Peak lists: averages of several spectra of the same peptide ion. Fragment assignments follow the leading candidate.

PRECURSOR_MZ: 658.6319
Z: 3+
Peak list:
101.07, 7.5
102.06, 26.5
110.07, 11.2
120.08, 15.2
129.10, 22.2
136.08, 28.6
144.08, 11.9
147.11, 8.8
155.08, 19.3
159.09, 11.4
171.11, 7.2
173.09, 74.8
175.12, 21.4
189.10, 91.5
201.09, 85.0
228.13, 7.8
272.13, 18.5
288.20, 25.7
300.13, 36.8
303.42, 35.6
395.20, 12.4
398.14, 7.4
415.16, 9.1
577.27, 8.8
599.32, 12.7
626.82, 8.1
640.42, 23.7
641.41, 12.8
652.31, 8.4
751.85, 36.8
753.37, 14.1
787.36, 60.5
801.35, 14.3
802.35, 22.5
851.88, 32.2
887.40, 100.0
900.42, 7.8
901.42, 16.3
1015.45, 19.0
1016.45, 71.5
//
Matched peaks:
ion	m/z
y1	175.12
y2	288.20
y8++	577.27
y10++	751.85
y11++	787.36
y12++	851.88
y13++	887.40
b2	201.09
b3	272.13
a2	173.09
Q immonium	101.07
E immonium	102.06
Y immonium	136.08
W immonium	159.09
Top candidate: AEAEAWYQC(+57.02)RYEELR (prob. 0.99)
Monoisotopic mass: 1972.8738 Da
Bond coverage: 7 of 14
Order not fixed by the main ion series: A1-E2, W6-Y7, Q8-E13

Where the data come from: The sample analysed here came from Escherichia coli. These are HCD spectra.